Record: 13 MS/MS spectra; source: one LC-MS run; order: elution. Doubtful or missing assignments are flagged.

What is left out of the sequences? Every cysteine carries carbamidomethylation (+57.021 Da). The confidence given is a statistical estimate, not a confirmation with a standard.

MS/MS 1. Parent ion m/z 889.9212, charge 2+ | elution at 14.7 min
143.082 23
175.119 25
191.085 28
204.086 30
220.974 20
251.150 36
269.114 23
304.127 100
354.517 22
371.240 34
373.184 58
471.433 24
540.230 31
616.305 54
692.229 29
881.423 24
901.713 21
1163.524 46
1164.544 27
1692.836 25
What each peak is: 175.119 = y1 +R; 371.240 = y3 +PV; 373.184 = b3 +RTD; 616.305 = b5 +KD
Likeliest peptide: RTDKDSEISCSEPVR [probable, 90%]
Precursor mass error: +0.8 ppm | Intensity explained: 25% | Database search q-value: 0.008 | Protein: Epithelial cell adhesion molecule (EPCAM, Q3T0L5) | Organism: Bos taurus

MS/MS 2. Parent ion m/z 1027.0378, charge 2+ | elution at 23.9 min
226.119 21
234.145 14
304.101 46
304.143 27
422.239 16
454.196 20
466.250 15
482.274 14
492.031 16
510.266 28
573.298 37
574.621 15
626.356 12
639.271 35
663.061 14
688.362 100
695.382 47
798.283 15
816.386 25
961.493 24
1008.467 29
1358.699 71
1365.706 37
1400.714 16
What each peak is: 234.145 = y2 +SK; 688.362 = y8; 961.493 = y11 +SSV; 1358.699 = y15; 482.274 = b5; 695.382 = b7 +NV; 1365.706 = b14; 573.298 = y7-H2O; 226.119 = internal PQ; 510.266 = internal PQANV
Likeliest peptide: GKPQANVPSNVSSVPGGSGVSK [uncertain, 60%]

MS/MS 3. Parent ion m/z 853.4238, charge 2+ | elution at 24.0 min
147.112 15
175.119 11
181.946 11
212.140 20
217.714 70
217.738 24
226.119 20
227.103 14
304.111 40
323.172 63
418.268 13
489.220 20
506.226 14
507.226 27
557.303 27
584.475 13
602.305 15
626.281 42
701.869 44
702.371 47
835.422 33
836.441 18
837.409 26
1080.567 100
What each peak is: 147.112 = y1 +K; 557.303 = y6; 1080.567 = y11; 701.869 = y14^2+ +PPQ; 304.111 = b3 +SSE; 626.281 = b6 +PPQ; 323.172 = internal PPQ; 702.371 = y14^2+ 13C
Likeliest peptide: SSEPPQPPVTEPANAGK [probable, 90%]
Precursor mass error: +0.7 ppm | Intensity explained: 52% | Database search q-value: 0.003 | Protein: General transcription factor II-I (GTF2I, A7MB80) | Organism: Bos taurus

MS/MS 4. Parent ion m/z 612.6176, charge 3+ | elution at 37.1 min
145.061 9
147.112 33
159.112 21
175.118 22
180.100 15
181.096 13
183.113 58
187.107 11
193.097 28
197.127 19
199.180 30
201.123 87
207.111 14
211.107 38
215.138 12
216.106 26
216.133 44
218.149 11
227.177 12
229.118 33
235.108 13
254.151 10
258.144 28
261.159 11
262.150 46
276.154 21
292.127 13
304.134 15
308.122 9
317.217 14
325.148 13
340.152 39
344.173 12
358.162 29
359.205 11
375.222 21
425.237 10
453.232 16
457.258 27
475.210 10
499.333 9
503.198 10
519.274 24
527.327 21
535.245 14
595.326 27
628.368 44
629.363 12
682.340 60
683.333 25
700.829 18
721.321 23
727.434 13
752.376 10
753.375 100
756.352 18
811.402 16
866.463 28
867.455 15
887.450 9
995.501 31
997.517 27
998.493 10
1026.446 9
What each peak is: 147.112 = y1 +K; 276.154 = y2 +E; 375.222 = y3 +V; 628.368 = y6 +PGV; 727.434 = y7 +V; 887.450 = y8 +C; 700.829 = y13^2+; 145.061 = b2 +SG; 308.122 = b3 +Y; 258.144 = y2-H2O; 457.258 = y4-NH3; 756.352 = y14-NH3^2+
Likeliest peptide: SGYQGDGFHCVPGVVEK [secure, 99%]
Precursor mass error: +0.1 ppm | Intensity explained: 17% | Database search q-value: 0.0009 | Protein: Nidogen-1 (NID1, A6QNS6) | Organism: Bos taurus

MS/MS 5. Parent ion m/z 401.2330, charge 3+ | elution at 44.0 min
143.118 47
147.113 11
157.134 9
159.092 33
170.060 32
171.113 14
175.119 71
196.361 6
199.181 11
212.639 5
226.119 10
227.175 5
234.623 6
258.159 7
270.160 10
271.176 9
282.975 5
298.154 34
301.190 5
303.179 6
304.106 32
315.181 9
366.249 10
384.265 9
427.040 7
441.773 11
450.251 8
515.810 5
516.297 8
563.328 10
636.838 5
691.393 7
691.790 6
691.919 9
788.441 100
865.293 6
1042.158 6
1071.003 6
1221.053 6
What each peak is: 175.119 = y1 +R; 303.179 = y2 +Q; 450.251 = y3 +F; 563.328 = y4 +L; 691.393 = y5 +Q; 788.441 = y6 +P; 258.159 = a2; 226.119 = internal PQ; 315.181 = internal WK; 159.092 = imm(W)
Likeliest peptide: VWKPQLFQR [secure, 99%]
Precursor mass error: +0.3 ppm | Intensity explained: 44% | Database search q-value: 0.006 | Protein: Large ribosomal subunit protein bL28m (MRPL28, Q2HJJ1) | Organism: Bos taurus

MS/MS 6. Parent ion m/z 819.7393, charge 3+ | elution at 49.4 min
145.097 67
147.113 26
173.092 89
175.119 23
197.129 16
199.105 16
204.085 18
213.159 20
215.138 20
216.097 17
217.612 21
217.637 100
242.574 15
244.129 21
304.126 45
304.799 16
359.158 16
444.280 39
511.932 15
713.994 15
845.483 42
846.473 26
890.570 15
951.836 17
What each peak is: 147.113 = y1 +K; 444.280 = y4 +PTV; 845.483 = y7 +WSK; 173.092 = b2 +TA; 244.129 = b3 +A; 359.158 = b4 +D; 145.097 = a2
Likeliest peptide: TAADCGAVQHCLQTVWSKPTVK [probable, 90%]
Precursor mass error: +0.8 ppm | Intensity explained: 42% | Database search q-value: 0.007 | Protein: Prosaposin (PSAP, P26779) | Organism: Bos taurus

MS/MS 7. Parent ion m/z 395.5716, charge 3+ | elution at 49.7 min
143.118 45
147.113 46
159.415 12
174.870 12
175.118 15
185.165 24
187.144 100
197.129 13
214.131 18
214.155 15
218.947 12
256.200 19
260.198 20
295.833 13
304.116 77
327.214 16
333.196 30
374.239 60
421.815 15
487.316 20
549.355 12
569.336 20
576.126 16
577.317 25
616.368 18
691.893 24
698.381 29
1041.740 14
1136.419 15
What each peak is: 147.113 = y1 +K; 260.198 = y2 +I; 374.239 = y4 +GG; 487.316 = y5 +L; 616.368 = y6 +E; 214.131 = b2 +GR; 327.214 = b3 +L; 569.336 = b5 +LE; 698.381 = b6 +E
Likeliest peptide: GRLLEELGGIK [secure, 99%]
Precursor mass error: +0.4 ppm | Intensity explained: 33% | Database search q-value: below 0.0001

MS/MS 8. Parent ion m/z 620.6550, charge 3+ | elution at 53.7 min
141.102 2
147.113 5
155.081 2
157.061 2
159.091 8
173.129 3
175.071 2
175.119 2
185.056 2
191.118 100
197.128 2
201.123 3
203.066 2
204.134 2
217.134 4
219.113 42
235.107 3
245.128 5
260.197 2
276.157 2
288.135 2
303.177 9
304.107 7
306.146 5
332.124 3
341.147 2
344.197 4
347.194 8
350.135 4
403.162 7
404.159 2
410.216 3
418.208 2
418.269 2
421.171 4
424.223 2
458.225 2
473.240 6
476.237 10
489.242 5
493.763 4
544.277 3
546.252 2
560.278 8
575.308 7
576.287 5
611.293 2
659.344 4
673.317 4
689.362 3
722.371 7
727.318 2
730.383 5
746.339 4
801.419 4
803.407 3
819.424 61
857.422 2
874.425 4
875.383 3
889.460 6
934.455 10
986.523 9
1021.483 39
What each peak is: 147.113 = y1 +K; 260.197 = y2 +L; 418.269 = y4 +AS; 889.460 = y9; 986.523 = y10 +P; 493.763 = y10^2+; 576.287 = b5; 689.362 = b6 +L; 803.407 = b7 +N; 874.425 = b8 +A; 857.422 = b17^2+; 201.123 = y4-NH3^2+
Likeliest peptide: KQGFDLNAPGGEIDASLK [probable, 90%]
Precursor mass error: +0.4 ppm | Intensity explained: 10% | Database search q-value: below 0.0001 | Protein: AHNAK nucleoprotein (AHNAK, A0A3Q1NE82) | Organism: Bos taurus
Likely also present: AFSDPFVEAEK (2+), giving 219.113 = b2; 276.157 = y2; 306.146 = b3; 347.194 = y3; 421.171 = b4; 476.237 = y4; 575.308 = y5; 722.371 = y6; 819.424 = y7; 934.455 = y8; 1021.483 = y9

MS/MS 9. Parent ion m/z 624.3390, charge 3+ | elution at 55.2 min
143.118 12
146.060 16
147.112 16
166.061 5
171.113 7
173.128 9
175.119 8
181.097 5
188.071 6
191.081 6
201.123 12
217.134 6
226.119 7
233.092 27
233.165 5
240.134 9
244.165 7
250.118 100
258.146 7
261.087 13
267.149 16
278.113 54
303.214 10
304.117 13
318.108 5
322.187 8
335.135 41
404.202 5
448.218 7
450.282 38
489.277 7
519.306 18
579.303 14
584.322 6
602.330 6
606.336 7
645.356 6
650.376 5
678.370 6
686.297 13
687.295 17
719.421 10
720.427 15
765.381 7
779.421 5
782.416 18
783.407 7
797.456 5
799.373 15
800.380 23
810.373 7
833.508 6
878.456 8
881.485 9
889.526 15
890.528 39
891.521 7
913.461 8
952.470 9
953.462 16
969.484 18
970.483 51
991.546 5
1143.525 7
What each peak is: 147.112 = y1 +K; 645.356 = y5; 782.416 = y6 +H; 881.485 = y7 +V; 797.456 = y14^2+; 278.113 = b2 +YN; 258.146 = y2-H2O; 765.381 = y6-NH3; 489.277 = y8-NH3^2+; 261.087 = b2-NH3; 250.118 = a2
Likeliest peptide: YNKGELTALVHQLQEK [probable, 90%]
Precursor mass error: +0.2 ppm | Intensity explained: 27% | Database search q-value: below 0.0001 | Protein: Kinectin 1 (KTN1, A0AAA9SFW6) | Organism: Bos taurus

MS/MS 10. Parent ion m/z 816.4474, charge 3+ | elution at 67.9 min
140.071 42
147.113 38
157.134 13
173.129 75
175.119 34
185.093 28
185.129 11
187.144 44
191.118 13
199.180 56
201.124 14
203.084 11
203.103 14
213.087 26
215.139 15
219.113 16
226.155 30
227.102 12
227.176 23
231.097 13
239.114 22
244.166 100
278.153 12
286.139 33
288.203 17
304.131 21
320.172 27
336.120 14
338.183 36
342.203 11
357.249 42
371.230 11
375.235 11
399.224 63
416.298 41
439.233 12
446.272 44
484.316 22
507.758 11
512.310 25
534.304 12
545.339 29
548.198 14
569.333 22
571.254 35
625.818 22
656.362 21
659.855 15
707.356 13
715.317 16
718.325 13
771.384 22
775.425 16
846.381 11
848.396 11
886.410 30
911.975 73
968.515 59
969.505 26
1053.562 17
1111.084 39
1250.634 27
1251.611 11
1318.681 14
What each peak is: 175.119 = y1 +R; 775.425 = y13^2+; 911.975 = y16^2+ +GTD; 968.515 = y17^2+ +L; 1053.562 = y19^2+ +GI; 1111.084 = y20^2+ +D; 227.176 = b2 +II; 342.203 = b3 +D; 399.224 = b4 +G; 512.310 = b5 +I; 199.180 = a2; 371.230 = a4; 484.316 = a5; 286.139 = internal IDG
Likeliest peptide: IIDGILGTDEGQQILQRPVPER [probable, 90%]
Precursor mass error: +1.0 ppm | Intensity explained: 29% | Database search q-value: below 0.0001 | Protein: Nuclear mitotic apparatus protein 1 (NUMA1, A0ABI0P0E9) | Organism: Bos taurus

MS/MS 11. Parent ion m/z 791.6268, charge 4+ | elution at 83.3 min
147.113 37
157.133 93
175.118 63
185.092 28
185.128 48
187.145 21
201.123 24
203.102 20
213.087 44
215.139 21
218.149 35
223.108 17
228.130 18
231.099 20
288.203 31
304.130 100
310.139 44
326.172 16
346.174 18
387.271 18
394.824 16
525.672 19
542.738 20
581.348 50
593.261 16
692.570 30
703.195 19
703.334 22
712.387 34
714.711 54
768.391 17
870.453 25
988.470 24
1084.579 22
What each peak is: 175.118 = y1 +R; 288.203 = y2 +I; 387.271 = y3 +V; 581.348 = y5 +GH; 712.387 = y6 +M; 870.453 = y8 +GT; 185.128 = b2 +AI; 988.470 = b9; 157.133 = a2
Likeliest peptide: AISPDKDNFYFEVKDDFDFGTMGHVIR [probable, 90%]
Precursor mass error: +0.8 ppm | Intensity explained: 36% | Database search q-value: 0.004 | Protein: NAD(P) transhydrogenase, mitochondrial (NNT, P11024) | Organism: Bos taurus

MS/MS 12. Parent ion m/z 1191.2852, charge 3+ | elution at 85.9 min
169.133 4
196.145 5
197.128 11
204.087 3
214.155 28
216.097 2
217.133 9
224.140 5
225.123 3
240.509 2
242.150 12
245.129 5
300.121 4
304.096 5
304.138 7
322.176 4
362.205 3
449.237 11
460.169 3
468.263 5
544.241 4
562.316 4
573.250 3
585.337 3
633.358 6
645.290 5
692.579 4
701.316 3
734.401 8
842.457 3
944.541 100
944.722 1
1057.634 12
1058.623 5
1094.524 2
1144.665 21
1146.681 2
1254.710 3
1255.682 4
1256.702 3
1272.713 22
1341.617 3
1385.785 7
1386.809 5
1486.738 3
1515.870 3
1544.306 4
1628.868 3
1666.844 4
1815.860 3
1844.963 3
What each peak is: 362.205 = y4; 449.237 = y5 +S; 225.123 = y5^2+; 562.316 = y6 +I; 633.358 = y7 +A; 734.401 = y8 +T; 944.541 = y10 +PI; 1057.634 = y11 +I; 1144.665 = y12 +S; 1272.713 = y13 +Q; 1385.785 = y14 +I; 1628.868 = y16 +NE; 1844.963 = y18 +SE; 242.150 = b2 +QI; 1254.710 = y13-H2O; 1255.682 = y13-NH3; 1486.738 = y29-NH3^2+; 224.140 = b2-H2O; 322.176 = b3-NH3; 468.263 = b4-H2O; 214.155 = a2; 216.097 = internal QS; 217.133 = internal PF-CO; 245.129 = internal PF; 300.121 = internal PSD; 460.169 = internal SENE; 544.241 = internal PFPSD; 645.290 = internal PFPSDT
Likeliest peptide: QIPFPSDTPLKTDSTVSENEIQSIPITAISSGAK [probable, 90%]
Precursor mass error: +0.9 ppm | Intensity explained: 77% | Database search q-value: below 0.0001 | Protein: Aminoacyl tRNA synthetase complex interacting multifunctional protein 1 (AIMP1, Q3ZBX5) | Organism: Bos taurus

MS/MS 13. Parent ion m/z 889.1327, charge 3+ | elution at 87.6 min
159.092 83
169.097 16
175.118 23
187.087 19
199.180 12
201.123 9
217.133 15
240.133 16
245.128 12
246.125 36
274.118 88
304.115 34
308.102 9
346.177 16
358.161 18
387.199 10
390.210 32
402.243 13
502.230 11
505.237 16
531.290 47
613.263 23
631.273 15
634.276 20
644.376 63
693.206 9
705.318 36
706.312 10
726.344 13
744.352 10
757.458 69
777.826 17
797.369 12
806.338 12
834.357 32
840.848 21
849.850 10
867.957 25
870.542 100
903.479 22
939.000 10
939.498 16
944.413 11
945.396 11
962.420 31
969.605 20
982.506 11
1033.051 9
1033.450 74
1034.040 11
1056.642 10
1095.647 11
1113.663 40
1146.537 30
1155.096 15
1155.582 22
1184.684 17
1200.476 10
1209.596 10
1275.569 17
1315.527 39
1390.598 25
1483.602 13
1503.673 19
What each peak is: 175.118 = y1 +R; 867.957 = y18^2+; 903.479 = y19^2+ +A; 939.000 = y20^2+ +A; 982.506 = y21^2+ +S; 1033.051 = y22^2+ +T; 1155.096 = y24^2+ +PF; 159.092 = imm(W); 939.498 = y20^2+ 13C
Likeliest peptide: GLWPFTSAAGGGGPEAAVAEQALVRPR [probable, 90%]
Precursor mass error: -0.4 ppm | Intensity explained: 14% | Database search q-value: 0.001 | Protein: Tumor suppressor 2, mitochondrial calcium regulator (TUSC2, A0AAF6YGN5) | Organism: Bos taurus
Likely also present: SWLDELAQEAEDGSAR (2+), giving 274.118 = b2; 387.199 = b3; 390.210 = y4; 502.230 = b4; 631.273 = b5; 634.276 = y6; 744.352 = b6; 834.357 = y8; 1033.450 = y10; 1146.537 = y11; 1275.569 = y12; 1390.598 = y13; 1503.673 = y14

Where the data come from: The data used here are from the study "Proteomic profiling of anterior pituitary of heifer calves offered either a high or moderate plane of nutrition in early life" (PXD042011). Organism(s): Bos taurus. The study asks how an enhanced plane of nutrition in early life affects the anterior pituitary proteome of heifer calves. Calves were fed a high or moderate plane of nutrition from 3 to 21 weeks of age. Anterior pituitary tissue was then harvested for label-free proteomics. Frozen pituitary tissue was bead-homogenised and the protein extracted, then digested with the PreOmics iST kit. Label-free LC-MS/MS used an M-Class UPLC coupled to a Q Exactive HF-X in random order. Proteins were quantified with MaxQuant. Experimental condition: material: anterior pituitary; time: 21 weeks of age. Enzyme: trypsin. MS2 fragmentation method: HCD.